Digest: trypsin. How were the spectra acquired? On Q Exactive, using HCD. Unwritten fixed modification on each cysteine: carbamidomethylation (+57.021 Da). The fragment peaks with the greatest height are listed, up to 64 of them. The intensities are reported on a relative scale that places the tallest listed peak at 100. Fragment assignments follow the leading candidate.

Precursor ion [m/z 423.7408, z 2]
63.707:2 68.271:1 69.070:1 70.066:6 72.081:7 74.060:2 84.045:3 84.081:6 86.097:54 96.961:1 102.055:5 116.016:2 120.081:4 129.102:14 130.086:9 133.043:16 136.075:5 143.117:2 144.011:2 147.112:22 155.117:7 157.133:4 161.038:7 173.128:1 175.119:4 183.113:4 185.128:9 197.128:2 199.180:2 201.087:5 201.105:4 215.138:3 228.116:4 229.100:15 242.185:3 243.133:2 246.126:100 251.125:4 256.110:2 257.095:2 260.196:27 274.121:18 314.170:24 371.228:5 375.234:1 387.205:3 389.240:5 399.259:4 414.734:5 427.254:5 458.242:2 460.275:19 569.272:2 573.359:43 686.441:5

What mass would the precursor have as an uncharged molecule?
845.467 Da, obtained as 2 × (m/z − 1.00728).

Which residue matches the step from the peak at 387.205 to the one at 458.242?
Observed difference: 71.037. Matching residue: alanine (A). Residue mass: 71.037.

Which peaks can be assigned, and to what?
84.045  imm(E-H2O)
84.081  imm(K-NH3)
86.097  imm(L/I)
102.055  imm(E)
129.102  y1-H2O+
130.086  y1-NH3+
133.043  a1+
147.112  y1+
157.133  int(IA-CO)
185.128  int(IA)
201.087  int(AE)
215.138  int(EI-CO)
242.185  y2-H2O+
243.133  int(EI)
246.126  a2+
256.110  b2-H2O+
260.196  y2+
274.121  b2+
314.170  int(IAE)
371.228  y3-H2O+
387.205  b3+
389.240  y3+
414.734  prec-H2O++
427.254  int(IIAE)
458.242  b4+
460.275  y4+
569.272  b5-H2O+
573.359  y5+
686.441  y6+

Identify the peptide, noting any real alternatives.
{"CIIAEIK": "99%"}